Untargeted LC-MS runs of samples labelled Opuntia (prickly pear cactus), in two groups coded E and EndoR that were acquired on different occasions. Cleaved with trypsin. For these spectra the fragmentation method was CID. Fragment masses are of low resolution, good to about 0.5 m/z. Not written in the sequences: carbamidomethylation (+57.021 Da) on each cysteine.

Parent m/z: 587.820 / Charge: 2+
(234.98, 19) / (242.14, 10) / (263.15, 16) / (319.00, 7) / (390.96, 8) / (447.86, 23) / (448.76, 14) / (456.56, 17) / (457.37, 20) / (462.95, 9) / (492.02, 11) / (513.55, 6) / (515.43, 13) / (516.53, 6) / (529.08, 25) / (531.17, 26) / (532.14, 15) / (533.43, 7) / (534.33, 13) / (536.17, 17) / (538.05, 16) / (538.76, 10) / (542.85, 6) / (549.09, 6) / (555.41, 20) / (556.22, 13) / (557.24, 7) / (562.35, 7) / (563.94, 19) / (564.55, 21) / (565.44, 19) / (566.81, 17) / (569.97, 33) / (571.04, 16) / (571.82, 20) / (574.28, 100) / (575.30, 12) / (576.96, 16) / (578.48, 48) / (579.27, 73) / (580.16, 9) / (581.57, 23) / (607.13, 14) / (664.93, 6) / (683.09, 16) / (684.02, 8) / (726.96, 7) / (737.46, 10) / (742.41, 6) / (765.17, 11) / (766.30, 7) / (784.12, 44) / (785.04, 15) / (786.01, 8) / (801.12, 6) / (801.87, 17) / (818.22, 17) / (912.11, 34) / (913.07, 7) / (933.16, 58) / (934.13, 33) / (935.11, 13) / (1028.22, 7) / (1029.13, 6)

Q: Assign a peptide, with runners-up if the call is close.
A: LKDQLEETAK
Match confidence: 0.99

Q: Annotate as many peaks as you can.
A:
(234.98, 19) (?) / (242.14, 10) (b_2) / (263.15, 16) (?) / (319.00, 7) (y_3) / (390.96, 8) (?) / (447.86, 23) (y_4) / (448.76, 14) (?) / (456.56, 17) (?) / (457.37, 20) (?) / (462.95, 9) (?) / (492.02, 11) (?) / (513.55, 6) (?) / (515.43, 13) (?) / (516.53, 6) (?) / (529.08, 25) (?) / (531.17, 26) (y_9²⁺) / (532.14, 15) (?) / (533.43, 7) (?) / (534.33, 13) (?) / (536.17, 17) (?) / (538.05, 16) (?) / (538.76, 10) (?) / (542.85, 6) (?) / (549.09, 6) (?) / (555.41, 20) (?) / (556.22, 13) (?) / (557.24, 7) (?) / (562.35, 7) (?) / (563.94, 19) (?) / (564.55, 21) (?) / (565.44, 19) (?) / (566.81, 17) (?) / (569.97, 33) (?) / (571.04, 16) (?) / (571.82, 20) (?) / (574.28, 100) (?) / (575.30, 12) (?) / (576.96, 16) (y_5) / (578.48, 48) (parent-H2O²⁺) / (579.27, 73) (?) / (580.16, 9) (?) / (581.57, 23) (?) / (607.13, 14) (?) / (664.93, 6) (?) / (683.09, 16) (?) / (684.02, 8) (?) / (726.96, 7) (?) / (737.46, 10) (?) / (742.41, 6) (?) / (765.17, 11) (?) / (766.30, 7) (?) / (784.12, 44) (?) / (785.04, 15) (?) / (786.01, 8) (?) / (801.12, 6) (y_7-NH3) / (801.87, 17) (?) / (818.22, 17) (y_7) / (912.11, 34) (?) / (913.07, 7) (?) / (933.16, 58) (y_8) / (934.13, 33) (y_8 13C) / (935.11, 13) (?) / (1028.22, 7) (b_9) / (1029.13, 6) (b_9 13C)

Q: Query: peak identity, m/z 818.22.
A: What appears at m/z 818.22 is y_7, namely the last 7 residues (QLEETAK), charge 1+.

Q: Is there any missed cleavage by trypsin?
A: 1 left uncut: after K2.

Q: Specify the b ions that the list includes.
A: b2 and b9.

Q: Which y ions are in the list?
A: y3, y4, y5, y7, y8 and y9.